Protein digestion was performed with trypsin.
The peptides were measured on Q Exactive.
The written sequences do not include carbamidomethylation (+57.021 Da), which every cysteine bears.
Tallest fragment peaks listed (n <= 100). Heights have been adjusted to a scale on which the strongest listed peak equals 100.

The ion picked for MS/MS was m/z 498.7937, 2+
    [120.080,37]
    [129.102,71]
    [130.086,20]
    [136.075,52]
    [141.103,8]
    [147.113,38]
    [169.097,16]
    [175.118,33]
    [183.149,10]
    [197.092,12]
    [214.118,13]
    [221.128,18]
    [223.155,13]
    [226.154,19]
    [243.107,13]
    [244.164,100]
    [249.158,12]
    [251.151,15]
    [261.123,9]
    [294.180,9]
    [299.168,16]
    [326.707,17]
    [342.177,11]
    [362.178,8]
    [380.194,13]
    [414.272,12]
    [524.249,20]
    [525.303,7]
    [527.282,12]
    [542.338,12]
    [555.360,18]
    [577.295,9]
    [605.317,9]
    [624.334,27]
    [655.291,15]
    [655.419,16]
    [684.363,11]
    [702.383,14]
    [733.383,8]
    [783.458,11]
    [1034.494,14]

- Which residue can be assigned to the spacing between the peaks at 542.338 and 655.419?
  The residue mass of leucine or isoleucine (L/I) is 113.084, which matches the gap of 113.081.

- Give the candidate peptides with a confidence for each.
  VNQLQGIPK
Probability: 0.99
Other possibilities: none close

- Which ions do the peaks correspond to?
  {"129.102": "y1-H2O", "130.086": "y1-NH3", "147.113": "y1", "197.092": "b2-NH3", "214.118": "b2", "226.154": "y2-H2O", "244.164": "y2", "342.177": "b3", "414.272": "y4", "525.303": "y5-NH3", "542.338": "y5", "655.419": "y6", "783.458": "y7"}

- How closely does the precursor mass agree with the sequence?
  The computed m/z is 498.7955; the error is therefore -3.5 ppm.